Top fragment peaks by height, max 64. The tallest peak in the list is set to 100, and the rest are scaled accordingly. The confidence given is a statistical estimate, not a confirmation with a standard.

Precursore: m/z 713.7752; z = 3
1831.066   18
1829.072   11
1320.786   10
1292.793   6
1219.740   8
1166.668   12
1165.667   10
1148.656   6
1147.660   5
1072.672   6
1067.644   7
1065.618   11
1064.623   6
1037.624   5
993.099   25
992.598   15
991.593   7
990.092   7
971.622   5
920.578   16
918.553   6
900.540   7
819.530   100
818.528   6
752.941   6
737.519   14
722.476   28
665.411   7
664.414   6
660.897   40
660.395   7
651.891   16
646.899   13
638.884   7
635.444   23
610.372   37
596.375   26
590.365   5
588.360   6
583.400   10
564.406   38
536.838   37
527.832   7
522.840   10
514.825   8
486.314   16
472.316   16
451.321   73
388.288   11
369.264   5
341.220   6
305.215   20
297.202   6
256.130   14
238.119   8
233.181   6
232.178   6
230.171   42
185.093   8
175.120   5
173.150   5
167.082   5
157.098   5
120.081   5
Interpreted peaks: y1 +K[TMTpro] (451.321), y2 +L (564.406), y3 +A (635.444), y4 +S (722.476), y5 +P (819.530), y6 +T (920.578), y7 +F (1067.644), b1 +[TMTpro]-K[TMTpro] (737.519), b1(2+) (369.264), b3 +SF (971.622), b3(2+) (486.314), b4 +T (1072.672), b4(2+) (536.838), b5 +F (1219.740), b5(2+) (610.372), b6 +T (1320.786), b6(2+) (660.897), b8(2+) +PS (752.941), b4-18(2+) (527.832), b6-18(2+) (651.891), a6 (1292.793), PS-28 internal (157.098), PS-18 internal (167.082), PS internal (185.093), PSA-18 internal (238.119), PSA internal (256.130), immonium F (120.081), whole tag (305.215)
Rank 1: [TMTpro]-K[TMTpro]SFTFTPSALK[TMTpro] (high)
Mods: a TMTpro tag on the N-terminus, a TMTpro tag on K1 and a TMTpro tag on K11
Calculated monoisotopic mass: 2138.2921 Da
Intensity explained: 61%
Backbone bonds with an ion: 9 of 10
From protein: 7-alpha-hydroxycholest-4-en-3-one 12-alpha-hydroxylase (Cyp8b1, O88962)
Precursor neutral mass: 2138.304 Da
Residues the ladder does not order: S2-F3

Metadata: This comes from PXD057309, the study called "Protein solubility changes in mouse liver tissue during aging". The sample originates from Mus musculus. Proteins were proteolysed with trypsin. Spectra from Orbitrap Exploris 480, fragmentation method HCD.